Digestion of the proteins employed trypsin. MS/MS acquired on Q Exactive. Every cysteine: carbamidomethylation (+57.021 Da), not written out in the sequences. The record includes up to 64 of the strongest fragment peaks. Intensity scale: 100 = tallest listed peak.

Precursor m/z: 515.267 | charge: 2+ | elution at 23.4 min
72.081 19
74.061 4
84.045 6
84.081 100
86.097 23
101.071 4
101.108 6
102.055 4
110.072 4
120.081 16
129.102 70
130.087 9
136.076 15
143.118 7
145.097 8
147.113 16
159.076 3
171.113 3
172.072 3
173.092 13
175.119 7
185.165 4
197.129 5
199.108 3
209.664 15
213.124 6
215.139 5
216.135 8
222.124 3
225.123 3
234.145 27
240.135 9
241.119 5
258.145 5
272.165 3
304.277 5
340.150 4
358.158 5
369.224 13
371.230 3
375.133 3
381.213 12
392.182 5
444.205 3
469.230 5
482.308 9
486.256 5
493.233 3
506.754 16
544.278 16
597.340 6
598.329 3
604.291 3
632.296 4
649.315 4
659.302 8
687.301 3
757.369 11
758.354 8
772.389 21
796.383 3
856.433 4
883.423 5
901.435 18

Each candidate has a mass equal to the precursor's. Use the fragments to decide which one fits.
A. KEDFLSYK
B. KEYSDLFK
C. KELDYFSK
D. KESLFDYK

Select C (KELDYFSK). Matched ions (b and y): 5 for A, 5 for B, 13 for C and 5 for D.

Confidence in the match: 99%
Marked peaks:
  84.045 imm. E-H2O
  84.081 imm. K-NH3
  86.097 imm. L/I
  101.108 a1
  102.055 imm. E
  120.081 imm. F
  129.102 y1-H2O
  130.087 y1-NH3
  136.076 imm. Y
  147.113 y1
  216.135 y2-H2O
  234.145 y2
  240.135 b2-H2O
  241.119 b2-NH3
  258.145 b2
  340.150 ELD-H2O internal
  358.158 ELD internal
  371.230 b3
  381.213 y3
  392.182 LDY internal
  469.230 b4-NH3
  486.256 b4
  506.754 p-NH3++
  544.278 y4
  632.296 b5-NH3
  649.315 b5
  659.302 y5
  772.389 y6
  796.383 b6
  883.423 b7
  901.435 y7